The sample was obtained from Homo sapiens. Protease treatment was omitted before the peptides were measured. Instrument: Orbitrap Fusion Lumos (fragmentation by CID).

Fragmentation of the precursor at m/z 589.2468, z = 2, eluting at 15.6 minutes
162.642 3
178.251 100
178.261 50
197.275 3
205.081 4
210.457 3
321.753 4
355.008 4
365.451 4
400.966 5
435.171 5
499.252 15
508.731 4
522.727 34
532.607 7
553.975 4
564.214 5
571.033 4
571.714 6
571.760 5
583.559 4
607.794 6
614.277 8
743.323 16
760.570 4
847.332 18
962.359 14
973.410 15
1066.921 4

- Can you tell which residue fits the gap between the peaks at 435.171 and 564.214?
  The gap amounts to 129.043; the matching residue is glutamate (E) at residue mass 129.043.

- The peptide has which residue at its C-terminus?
  Aspartate (D).

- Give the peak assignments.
  205.081 (y2 +AD); 435.171 (y4 +TE); 564.214 (y5 +E); 847.332 (y8 +PAD); 962.359 (y9 +D); 499.252 (b5); 614.277 (b6 +D); 743.323 (b7 +E); 973.410 (b9 +TE); 522.727 (b10^2+ +A)

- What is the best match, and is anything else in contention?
  SKDPADETEAD (confidence 0.99)

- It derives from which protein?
  Stathmin (STMN1, P16949), residues 139 to 149.

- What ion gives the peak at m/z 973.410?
  m/z 973.410 is identified as b9, representing the first 9 residues (SKDPADETE), charge 1+.

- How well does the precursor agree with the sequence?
  Against the calculated m/z of 589.2464, the error is +0.7 ppm.